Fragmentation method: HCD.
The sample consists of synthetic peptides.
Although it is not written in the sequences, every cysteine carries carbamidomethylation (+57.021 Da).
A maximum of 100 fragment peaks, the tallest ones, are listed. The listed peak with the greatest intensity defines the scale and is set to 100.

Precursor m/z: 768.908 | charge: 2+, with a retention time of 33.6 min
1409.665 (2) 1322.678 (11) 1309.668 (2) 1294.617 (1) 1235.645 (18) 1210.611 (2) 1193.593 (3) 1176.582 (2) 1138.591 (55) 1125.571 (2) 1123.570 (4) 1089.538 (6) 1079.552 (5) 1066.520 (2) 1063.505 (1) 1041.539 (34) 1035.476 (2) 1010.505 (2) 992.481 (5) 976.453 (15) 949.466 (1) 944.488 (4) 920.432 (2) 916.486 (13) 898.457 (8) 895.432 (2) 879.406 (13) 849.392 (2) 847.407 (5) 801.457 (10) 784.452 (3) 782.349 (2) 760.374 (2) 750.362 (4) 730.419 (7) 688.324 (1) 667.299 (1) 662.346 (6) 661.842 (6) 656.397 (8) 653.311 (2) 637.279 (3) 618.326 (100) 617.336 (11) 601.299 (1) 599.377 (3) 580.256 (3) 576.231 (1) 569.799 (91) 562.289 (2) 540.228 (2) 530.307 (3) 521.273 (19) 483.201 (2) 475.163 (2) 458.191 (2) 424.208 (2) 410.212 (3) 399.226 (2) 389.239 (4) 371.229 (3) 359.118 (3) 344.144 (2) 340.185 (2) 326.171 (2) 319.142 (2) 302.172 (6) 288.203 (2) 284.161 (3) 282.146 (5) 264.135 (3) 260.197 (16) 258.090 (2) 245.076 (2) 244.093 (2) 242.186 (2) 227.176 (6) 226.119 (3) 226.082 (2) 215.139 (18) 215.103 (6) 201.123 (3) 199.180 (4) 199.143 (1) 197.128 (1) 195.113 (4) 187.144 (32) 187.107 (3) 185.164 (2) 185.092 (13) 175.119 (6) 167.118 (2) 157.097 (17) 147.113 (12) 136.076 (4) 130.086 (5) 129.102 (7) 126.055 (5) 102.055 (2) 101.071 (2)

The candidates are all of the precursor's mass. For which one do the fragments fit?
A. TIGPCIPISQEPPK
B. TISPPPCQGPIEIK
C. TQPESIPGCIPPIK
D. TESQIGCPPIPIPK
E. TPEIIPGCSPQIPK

TISPPPCQGPIEIK, option B. Matched b and y ion counts: 4 for A, 18 for B, 3 for C, 1 for D and 1 for E.

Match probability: 99%
Matched peaks: 101.071 (Imm-Q); 102.055 (Imm-E); 129.102 (y1-H2O+); 130.086 (y1-NH3+); 147.113 (y1+); 157.097 (internal SP-CO); 167.118 (internal PP-CO); 185.092 (internal SP); 187.144 (a2+); 195.113 (internal PP); 197.128 (b2-H2O+); 201.123 (internal IS); 215.139 (b2+); 242.186 (y2-H2O+); 258.090 (internal PC); 260.197 (y2+); 264.135 (internal SPP-H2O); 282.146 (internal SPP); 284.161 (b3-H2O+); 302.172 (b3+); 340.185 (internal PIE); 371.229 (y3-H2O+); 389.239 (y3+); 399.226 (b4+); 483.201 (internal PPCQ); 521.273 (y9++); 569.799 (y10++); 580.256 (internal PPPCQ); 599.377 (y5+); 618.326 (y11++); 637.279 (internal PPPCQG); 653.311 (internal PCQGPI); 656.397 (y6+); 661.842 (y12++); 662.346 (y12++ isotope); 784.452 (y7+); 920.432 (b9-H2O+); 944.488 (y8+); 1041.539 (y9+); 1138.591 (y10+); 1235.645 (y11+); 1322.678 (y12+)